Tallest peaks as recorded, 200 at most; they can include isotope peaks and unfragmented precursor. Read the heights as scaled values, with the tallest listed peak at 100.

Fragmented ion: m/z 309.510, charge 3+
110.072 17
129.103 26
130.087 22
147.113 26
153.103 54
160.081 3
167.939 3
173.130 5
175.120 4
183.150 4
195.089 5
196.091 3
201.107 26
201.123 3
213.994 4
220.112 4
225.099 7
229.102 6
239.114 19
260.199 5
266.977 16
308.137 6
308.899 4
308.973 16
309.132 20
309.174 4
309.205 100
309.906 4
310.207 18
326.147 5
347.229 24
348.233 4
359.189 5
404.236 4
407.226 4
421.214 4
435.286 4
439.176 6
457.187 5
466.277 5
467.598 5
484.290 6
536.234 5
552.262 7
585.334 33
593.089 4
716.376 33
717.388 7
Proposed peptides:
#1 LPMTHSLK [99%]
PTMs: none
Matched intensity: 48%
Bonds covered: 7 of 7
Protein's organism: Homo sapiens
Marked peaks: 110.072 H immonium, 129.103 y1-H2O, 130.087 y1-NH3, 147.113 y1, 173.130 int SL-CO, 183.150 a2, 201.107 int PM-CO, 201.123 int SL, 225.099 int HS, 229.102 int PM, 239.114 int TH, 260.199 y2, 308.137 int THS-H2O, 326.147 int THS, 347.229 y3, 348.233 y3 isotope, 407.226 y7^2+, 457.187 int MTHS, 466.277 y4-H2O, 484.290 y4, 585.334 y5, 716.376 y6

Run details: The specimen is from Homo sapiens. The fragmentation method was HCD.